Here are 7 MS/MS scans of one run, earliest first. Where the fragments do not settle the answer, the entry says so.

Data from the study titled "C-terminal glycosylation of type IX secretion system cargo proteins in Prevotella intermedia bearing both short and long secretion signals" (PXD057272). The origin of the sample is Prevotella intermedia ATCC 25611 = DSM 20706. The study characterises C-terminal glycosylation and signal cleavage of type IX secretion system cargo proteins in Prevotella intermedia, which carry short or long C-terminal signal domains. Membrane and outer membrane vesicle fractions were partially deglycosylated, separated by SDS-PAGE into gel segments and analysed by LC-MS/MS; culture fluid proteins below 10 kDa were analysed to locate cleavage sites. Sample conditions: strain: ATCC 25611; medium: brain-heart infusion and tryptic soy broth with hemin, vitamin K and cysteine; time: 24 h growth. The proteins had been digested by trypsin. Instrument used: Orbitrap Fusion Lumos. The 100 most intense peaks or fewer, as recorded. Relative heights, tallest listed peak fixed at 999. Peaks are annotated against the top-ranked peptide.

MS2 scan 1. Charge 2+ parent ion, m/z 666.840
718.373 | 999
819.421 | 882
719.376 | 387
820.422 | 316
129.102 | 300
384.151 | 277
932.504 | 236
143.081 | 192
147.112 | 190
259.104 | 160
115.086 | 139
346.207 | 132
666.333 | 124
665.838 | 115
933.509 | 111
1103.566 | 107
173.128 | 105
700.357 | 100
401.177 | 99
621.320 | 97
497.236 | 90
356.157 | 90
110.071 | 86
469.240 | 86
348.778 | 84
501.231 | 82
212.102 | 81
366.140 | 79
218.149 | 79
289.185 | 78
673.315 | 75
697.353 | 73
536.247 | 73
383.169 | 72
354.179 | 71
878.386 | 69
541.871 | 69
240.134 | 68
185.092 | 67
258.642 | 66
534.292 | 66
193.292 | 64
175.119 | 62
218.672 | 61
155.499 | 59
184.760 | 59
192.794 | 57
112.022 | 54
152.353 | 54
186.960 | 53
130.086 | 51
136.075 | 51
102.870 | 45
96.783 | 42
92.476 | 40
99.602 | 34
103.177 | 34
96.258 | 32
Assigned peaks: y1 +K at 147.112, y2 +A at 218.149, y3 +A at 289.185, y4 +G at 346.207, y6 +ST at 534.292, y7 +S at 621.320, y8 +P at 718.373, y9 +T at 819.421, y10 +I at 932.504, y12 +GN at 1103.566, b2 +AA at 143.081, b5 +SGN at 401.177, y1-H2O at 129.102, y1-NH3 at 130.086, y8-H2O at 700.357, b3-H2O at 212.102, b5-H2O at 383.169, b5-NH3 at 384.151, b6-NH3 at 497.236, a2 at 115.086, internal-PS at 185.092, internal-SGN at 259.104, internal-PSSTGA at 501.231, y8 13C at 719.376, y9 13C at 820.422, y10 13C at 933.509
Candidate peptides:
1. AASGNITPSSTGAAK	0.75

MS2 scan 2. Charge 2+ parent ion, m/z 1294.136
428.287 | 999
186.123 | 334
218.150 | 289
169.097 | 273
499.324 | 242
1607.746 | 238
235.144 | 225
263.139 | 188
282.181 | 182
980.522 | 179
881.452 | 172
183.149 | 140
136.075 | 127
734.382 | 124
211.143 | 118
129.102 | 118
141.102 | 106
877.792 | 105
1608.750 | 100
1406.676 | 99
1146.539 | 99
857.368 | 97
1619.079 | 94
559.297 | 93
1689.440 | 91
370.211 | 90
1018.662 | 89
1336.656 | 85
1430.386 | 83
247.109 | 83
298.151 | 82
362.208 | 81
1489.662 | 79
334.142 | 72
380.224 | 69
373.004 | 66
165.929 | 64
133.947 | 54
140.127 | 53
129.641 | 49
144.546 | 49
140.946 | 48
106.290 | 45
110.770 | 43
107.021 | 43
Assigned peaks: y2 +AK at 218.150, y4 +PI at 428.287, y5 +A at 499.324, y13 at 1406.676, y15 +SN at 1607.746, b2 +YV at 263.139, b6 at 734.382, b7 +F at 881.452, b8 +V at 980.522, y1-H2O at 129.102, a2 at 235.144, internal-AP-CO at 141.102, internal-AP at 169.097, internal-PI-CO at 183.149, internal-PI at 211.143, internal-LAP at 282.181, imm Y at 136.075, y15 13C at 1608.750
Candidate peptides:
1. YVK(cam)GTQFVSNASC(cam)TTNC(cam)LAPIAK	0.35

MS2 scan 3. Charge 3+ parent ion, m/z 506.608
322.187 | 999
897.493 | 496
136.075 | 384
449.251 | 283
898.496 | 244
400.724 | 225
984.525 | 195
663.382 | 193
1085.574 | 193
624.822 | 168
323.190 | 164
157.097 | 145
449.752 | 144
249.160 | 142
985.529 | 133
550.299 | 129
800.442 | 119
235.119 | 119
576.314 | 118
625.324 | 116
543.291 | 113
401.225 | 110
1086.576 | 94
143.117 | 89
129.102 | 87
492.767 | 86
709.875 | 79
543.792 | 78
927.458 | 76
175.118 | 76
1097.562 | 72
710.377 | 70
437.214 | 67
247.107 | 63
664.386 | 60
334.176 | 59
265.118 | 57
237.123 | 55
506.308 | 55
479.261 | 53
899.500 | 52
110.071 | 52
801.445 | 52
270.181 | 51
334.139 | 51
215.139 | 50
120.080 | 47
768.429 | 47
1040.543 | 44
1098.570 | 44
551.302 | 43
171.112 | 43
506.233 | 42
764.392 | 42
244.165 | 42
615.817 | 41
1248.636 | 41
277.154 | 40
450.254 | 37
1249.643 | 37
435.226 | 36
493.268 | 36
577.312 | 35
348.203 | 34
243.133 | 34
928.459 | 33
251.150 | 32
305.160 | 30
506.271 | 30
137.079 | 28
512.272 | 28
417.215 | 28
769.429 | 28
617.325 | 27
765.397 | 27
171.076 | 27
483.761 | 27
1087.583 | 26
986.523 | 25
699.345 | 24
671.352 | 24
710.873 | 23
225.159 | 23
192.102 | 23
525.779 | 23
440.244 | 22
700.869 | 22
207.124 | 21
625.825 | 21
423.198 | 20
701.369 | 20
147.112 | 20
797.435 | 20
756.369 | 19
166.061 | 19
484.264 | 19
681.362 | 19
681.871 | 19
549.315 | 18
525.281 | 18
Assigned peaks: nothing assigned
Candidate peptides: unidentified

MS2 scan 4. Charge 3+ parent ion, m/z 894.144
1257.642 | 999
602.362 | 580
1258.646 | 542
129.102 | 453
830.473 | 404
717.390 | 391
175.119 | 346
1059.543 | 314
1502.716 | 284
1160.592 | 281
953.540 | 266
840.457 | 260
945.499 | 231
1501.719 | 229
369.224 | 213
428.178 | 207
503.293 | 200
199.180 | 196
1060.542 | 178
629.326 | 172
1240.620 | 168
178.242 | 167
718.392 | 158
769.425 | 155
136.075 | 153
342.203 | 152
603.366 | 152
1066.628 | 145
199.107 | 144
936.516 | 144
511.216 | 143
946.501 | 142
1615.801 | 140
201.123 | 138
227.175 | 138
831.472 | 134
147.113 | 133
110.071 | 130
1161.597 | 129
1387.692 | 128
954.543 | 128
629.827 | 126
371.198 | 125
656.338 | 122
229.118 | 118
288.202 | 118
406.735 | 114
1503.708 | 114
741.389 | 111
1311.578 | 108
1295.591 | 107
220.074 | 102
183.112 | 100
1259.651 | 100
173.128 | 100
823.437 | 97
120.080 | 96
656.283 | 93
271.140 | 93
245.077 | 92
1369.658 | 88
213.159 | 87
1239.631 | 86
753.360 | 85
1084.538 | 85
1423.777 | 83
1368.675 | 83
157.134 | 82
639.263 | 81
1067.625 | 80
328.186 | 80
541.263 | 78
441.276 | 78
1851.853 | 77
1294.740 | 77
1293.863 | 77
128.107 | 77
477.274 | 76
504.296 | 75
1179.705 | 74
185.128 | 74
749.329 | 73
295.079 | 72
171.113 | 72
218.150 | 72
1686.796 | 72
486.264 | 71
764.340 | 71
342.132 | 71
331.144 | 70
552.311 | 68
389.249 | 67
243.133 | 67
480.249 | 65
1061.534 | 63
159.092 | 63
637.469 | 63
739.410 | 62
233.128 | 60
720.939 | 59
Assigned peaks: y1 +R at 175.119, y2 +L at 288.202, y3 +T at 389.249, y4 +N at 503.293, y5 +V at 602.362, y6 +D at 717.390, y7 +I at 830.473, y8 +D at 945.499, y9 +N at 1059.543, y10 +T at 1160.592, y11 +P at 1257.642, y11(2+) at 629.326, y13 +DE at 1501.719, b2 +AL at 185.128, b7 at 741.389, b7(2+) at 371.198, b8 +V at 840.457, b9 +L at 953.540, b9(2+) at 477.274, b10 +L at 1066.628, b11 +L at 1179.705, b12 +D at 1294.740, b13 +E at 1423.777, y4-NH3 at 486.264, y7-H2O(2+) at 406.735, y11-H2O at 1239.631, y11-NH3 at 1240.620, y12-H2O at 1368.675, y12-NH3 at 1369.658, b5-H2O at 552.311, b8-NH3 at 823.437, b9-NH3 at 936.516, a2 at 157.134, internal-PT-CO at 171.113, internal-PT at 199.107, internal-LL-CO at 199.180, internal-LD-CO at 201.123, internal-VL at 213.159, internal-LL at 227.175, internal-LD at 229.118, internal-DE at 245.077, internal-GNV at 271.140, internal-IDV at 328.186, internal-DEP at 342.132, internal-LLD at 342.203, internal-PTND at 428.178, internal-PTNDI at 541.263, y4 13C at 504.296, y5 13C at 603.366, y11(2+) 13C at 629.827, y6 13C at 718.392, y7 13C at 831.472, y8 13C at 946.501, b9 13C at 954.543, y9 13C at 1060.542, b10 13C at 1067.625, y10 13C at 1161.597, y11 13C at 1258.646, y11 13C2 at 1259.651, y13 13C at 1502.716, y13 13C2 at 1503.708
Candidate peptides:
1. ALKQEGNVLLLDEPTNDIDVNTLR	0.99
Theoretical neutral mass: 2679.4079 Da

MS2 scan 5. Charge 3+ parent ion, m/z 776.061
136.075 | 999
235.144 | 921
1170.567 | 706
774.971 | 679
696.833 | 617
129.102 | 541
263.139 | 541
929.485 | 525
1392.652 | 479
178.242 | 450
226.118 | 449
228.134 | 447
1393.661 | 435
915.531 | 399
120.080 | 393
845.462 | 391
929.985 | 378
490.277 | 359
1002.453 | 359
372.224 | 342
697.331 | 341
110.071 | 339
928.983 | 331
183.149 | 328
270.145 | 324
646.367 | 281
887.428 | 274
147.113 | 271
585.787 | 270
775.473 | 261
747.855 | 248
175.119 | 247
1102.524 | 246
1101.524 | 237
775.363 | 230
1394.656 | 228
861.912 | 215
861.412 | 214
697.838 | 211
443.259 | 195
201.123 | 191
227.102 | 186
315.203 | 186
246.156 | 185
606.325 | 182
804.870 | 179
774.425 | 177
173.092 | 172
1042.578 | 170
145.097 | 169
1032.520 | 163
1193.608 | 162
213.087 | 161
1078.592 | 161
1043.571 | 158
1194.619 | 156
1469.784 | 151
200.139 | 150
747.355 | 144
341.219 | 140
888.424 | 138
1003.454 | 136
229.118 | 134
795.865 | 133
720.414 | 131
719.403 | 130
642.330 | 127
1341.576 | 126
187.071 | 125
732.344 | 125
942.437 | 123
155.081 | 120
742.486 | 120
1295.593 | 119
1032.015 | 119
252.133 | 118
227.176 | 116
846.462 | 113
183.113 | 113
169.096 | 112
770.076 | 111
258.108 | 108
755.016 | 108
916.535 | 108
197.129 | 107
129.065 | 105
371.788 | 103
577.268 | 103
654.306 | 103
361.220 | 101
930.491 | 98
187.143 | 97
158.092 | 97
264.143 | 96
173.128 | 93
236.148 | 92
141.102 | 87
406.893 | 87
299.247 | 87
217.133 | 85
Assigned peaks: y1 +R at 175.119, y3 +VS at 361.220, y7 at 887.428, y8 +D at 1002.453, y9 +V at 1101.524, y11 +GH at 1295.593, y12 +P at 1392.652, y12(2+) at 696.833, y13(2+) +T at 747.355, y14(2+) +D at 804.870, y15(2+) +I at 861.412, b2 +YV at 263.139, b18(2+) at 1032.015, y1-NH3 at 158.092, y14-H2O(2+) at 795.865, a2 at 235.144, internal-LNL at 341.219, imm H at 110.071, imm F at 120.080, imm Y at 136.075, a2 13C at 236.148, b2 13C at 264.143, y12(2+) 13C at 697.331, y12(2+) 13C2 at 697.838, y13(2+) 13C at 747.855, y15(2+) 13C at 861.912, y7 13C at 888.424, y8 13C at 1003.454, b18(2+) 13C at 1032.520, y9 13C at 1102.524, y12 13C at 1393.661, y12 13C2 at 1394.656
Candidate peptides:
1. YVLNLIDTPGHVDFSYEVSR selected as M+2	0.95
Theoretical neutral mass: 2323.1485 Da

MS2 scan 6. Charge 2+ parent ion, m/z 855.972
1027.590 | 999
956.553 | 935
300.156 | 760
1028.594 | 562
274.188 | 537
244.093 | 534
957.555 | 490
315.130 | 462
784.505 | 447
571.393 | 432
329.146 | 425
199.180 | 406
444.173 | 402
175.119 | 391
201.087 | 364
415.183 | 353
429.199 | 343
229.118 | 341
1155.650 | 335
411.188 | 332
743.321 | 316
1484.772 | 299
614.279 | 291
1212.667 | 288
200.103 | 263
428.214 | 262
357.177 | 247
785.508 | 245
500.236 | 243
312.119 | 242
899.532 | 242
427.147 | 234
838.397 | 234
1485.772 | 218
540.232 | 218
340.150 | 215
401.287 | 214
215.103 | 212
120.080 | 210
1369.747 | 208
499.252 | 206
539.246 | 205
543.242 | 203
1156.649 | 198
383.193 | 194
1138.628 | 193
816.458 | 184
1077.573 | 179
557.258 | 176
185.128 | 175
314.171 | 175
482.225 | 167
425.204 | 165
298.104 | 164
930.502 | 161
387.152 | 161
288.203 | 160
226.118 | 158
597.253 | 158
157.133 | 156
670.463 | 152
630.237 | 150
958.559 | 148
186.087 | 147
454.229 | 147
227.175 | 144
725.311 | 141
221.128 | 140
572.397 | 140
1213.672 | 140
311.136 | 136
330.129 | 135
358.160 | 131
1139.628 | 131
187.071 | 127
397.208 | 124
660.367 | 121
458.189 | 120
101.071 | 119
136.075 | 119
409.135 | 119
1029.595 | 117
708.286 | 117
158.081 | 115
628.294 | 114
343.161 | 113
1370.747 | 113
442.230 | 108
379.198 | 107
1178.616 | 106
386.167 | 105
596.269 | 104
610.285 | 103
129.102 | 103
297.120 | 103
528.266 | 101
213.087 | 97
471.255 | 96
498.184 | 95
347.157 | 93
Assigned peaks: nothing assigned
Candidate peptides: no confident match

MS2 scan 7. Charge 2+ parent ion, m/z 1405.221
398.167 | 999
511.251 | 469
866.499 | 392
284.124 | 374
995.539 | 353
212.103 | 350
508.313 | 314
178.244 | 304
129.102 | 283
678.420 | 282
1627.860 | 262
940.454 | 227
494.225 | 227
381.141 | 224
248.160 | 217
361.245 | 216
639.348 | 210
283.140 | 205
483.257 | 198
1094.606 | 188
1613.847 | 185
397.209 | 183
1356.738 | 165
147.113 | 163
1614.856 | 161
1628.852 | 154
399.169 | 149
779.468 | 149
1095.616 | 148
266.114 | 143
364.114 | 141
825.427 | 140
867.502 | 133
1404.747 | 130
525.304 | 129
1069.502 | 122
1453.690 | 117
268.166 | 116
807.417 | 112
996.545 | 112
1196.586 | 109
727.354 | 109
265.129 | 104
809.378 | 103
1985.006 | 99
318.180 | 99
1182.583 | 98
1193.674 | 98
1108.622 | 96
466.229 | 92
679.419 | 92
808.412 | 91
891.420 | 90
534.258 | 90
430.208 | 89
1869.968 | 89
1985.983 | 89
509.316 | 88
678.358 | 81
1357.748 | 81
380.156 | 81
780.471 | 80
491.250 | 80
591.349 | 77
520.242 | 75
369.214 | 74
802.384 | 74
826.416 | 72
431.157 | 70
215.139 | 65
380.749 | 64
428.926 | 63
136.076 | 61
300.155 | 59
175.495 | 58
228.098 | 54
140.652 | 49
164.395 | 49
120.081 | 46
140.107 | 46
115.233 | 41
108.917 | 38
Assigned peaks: y1 +K at 147.113, y2 +T at 248.160, y3 +L at 361.245, y4 +F at 508.313, y6 +GL at 678.420, y7 +T at 779.468, y8 +S at 866.499, y9 +E at 995.539, y10 +V at 1094.606, y11 +V at 1193.674, y12 +Y at 1356.738, y15 +GAE(me) at 1627.860, y17 +EI at 1869.968, y18 +D at 1985.006, b2 +NP at 212.103, b3 +A at 283.140, b4 +D at 398.167, b5 +L at 511.251, b6 +K at 639.348, b7 +W at 825.427, b8 +D at 940.454, b9 +E at 1069.502, b10 +I at 1182.583, b13 +GAE(me) at 1453.690, b13(2+) at 727.354, y1-H2O at 129.102, b3-H2O at 265.129, b3-NH3 at 266.114, b4-H2O at 380.156, b4-NH3 at 381.141, b5-NH3 at 494.225, b7-H2O at 807.417, a5 at 483.257, internal-LT at 215.139, internal-PAD at 284.124, internal-ADL at 300.155, internal-GLF at 318.180, internal-PADL at 397.209, internal-KWD at 430.208, internal-WDE at 431.157, internal-YVVE at 491.250, internal-PADLK at 525.304, imm F at 120.081, imm Y at 136.076, b4 13C at 399.169, y4 13C at 509.316, y6 13C at 679.419, y7 13C at 780.471, y8 13C at 867.502, y9 13C at 996.545, y10 13C at 1095.616, y12 13C at 1357.748, y15 13C at 1628.852
Candidate peptides:
1. NPADLKWDEIGAE(me)YVVESTGLFLTK	0.85
Theoretical neutral mass: 2808.4222 Da